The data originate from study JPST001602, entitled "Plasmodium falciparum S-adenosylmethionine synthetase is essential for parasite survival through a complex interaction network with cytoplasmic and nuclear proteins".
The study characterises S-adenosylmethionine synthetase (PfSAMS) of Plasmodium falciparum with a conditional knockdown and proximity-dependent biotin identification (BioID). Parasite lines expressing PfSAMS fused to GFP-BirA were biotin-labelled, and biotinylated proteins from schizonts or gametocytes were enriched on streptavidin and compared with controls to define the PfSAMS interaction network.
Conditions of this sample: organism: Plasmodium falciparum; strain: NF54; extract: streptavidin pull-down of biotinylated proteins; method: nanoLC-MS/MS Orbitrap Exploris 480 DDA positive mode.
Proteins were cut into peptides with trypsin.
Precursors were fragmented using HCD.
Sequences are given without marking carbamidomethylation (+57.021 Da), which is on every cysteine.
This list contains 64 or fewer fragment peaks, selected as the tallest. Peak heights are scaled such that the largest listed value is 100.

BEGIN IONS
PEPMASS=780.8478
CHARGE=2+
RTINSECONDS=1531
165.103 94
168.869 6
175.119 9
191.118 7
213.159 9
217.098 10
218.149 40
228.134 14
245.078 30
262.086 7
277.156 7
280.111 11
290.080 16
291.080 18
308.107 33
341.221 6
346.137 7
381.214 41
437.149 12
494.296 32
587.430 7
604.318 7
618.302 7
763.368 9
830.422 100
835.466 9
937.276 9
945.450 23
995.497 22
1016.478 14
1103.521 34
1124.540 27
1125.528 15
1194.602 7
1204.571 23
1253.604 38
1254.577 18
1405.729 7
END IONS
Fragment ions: 218.15 y2+ | 381.21 y3+ | 494.30 y4+ | 835.47 y7+ | 995.50 y8+ | 1124.54 y9+ | 308.11 b2+ | 437.15 b3+ | 937.28 b7-NH3+ | 280.11 a2+ | 341.22 int. NIL
Match: FCEECNNILYAK, 99%
Chemical formula: C67H101N17O22S2 | Theoretical neutral mass: 1559.6749 Da | Error: +4.0 ppm | Backbone bonds with an ion: 7 of 11 | Observed mass: 1559.681 Da | Order taken from the database: F1-C2, N6-I8, A11-K12
Likely interfering peptide: EDLTSADPEGQIMR (2+), giving 175.12 y1+ | 245.08 b2+ | 830.42 y7+ | 945.45 y8+ | 1016.48 y9+ | 1103.52 y10+